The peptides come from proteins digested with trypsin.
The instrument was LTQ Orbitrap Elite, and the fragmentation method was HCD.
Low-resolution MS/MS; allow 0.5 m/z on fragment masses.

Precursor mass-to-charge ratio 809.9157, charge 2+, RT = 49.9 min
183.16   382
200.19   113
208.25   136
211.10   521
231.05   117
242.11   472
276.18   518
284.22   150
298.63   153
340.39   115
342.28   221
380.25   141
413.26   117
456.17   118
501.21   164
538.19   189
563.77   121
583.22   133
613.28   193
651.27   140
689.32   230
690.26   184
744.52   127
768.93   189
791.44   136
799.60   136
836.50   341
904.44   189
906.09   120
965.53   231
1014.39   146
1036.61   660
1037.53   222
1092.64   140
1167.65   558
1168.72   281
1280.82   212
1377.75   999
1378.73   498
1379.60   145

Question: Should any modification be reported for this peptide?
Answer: No, nothing to report.

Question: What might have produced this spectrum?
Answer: LQPLMAEANIFDTR
Est. probability: 0.99

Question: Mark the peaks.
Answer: 242.11 [b2], 276.18 [y2], 538.19 [y4], 651.27 [y5], 689.32 [y12(2+)], 744.52 [y13-18(2+)], 836.50 [y7], 965.53 [y8], 1036.61 [y9], 1037.53 [y9 iso1], 1167.65 [y10], 1168.72 [y10 iso1], 1280.82 [y11], 1377.75 [y12], 1378.73 [y12 iso1]